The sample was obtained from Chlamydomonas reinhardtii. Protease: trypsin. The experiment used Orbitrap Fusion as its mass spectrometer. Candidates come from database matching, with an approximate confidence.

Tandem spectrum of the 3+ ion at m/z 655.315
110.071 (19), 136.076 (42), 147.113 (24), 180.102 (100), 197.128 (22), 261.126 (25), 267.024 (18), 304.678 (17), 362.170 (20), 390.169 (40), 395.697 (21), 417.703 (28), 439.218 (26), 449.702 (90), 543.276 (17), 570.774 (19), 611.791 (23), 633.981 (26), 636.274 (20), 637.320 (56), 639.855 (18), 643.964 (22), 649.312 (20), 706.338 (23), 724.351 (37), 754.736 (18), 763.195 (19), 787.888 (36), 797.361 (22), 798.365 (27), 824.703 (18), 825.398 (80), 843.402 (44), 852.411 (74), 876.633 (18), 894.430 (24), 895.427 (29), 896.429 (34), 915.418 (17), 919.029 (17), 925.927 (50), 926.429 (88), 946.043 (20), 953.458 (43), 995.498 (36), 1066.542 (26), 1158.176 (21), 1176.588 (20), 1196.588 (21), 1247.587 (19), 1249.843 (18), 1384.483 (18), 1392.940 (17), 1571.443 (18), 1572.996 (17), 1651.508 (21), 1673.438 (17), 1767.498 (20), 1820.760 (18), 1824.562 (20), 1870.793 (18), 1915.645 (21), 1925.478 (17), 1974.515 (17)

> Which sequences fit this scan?
  LM[Oxidation]ELEHELQTSPTYEK [firm, 99%]

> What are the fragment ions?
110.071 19 H immonium
136.076 42 Y immonium
147.113 24 y1
180.102 100 ?
197.128 22 b2-CH4SO
261.126 25 b2
267.024 18 ?
304.678 17 ?
362.170 20 a3
390.169 40 b3
395.697 21 ?
417.703 28 ?
439.218 26 y3
449.702 90 b7²⁺
543.276 17 ?
570.774 19 ?
611.791 23 b10-H2O²⁺
633.981 26 p-CH4SO³⁺
636.274 20 ?
637.320 56 y5
639.855 18 ?
643.964 22 ?
649.312 20 p-H2O³⁺
706.338 23 y6-H2O
724.351 37 y6
754.736 18 ?
763.195 19 ?
787.888 36 y13²⁺
797.361 22 ?
798.365 27 ?
824.703 18 ?
825.398 80 y7
843.402 44 y14-H2O²⁺
852.411 74 y14²⁺
876.633 18 ?
894.430 24 ?
895.427 29 ?
896.429 34 ?
915.418 17 ?
919.029 17 ?
925.927 50 y15²⁺
926.429 88 y15²⁺ iso1
946.043 20 ?
953.458 43 y8
995.498 36 ?
1066.542 26 y9
1158.176 21 ?
1176.588 20 b10-CH4SO
1196.588 21 ?
1247.587 19 ?
1249.843 18 ?
1384.483 18 ?
1392.940 17 ?
1571.443 18 ?
1572.996 17 ?
1651.508 21 ?
1673.438 17 ?
1767.498 20 ?
1820.760 18 ?
1824.562 20 ?
1870.793 18 ?
1915.645 21 ?
1925.478 17 ?
1974.515 17 ?

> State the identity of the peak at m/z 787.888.
m/z 787.888 corresponds to y13²⁺, i.e. the last 13 residues (LEHELQTSPTYEK), charge 2+.

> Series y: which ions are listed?
y1, y3, y5, y6, y7, y8, y9, y13, y14 and y15.

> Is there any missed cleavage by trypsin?
Missed sites: 0.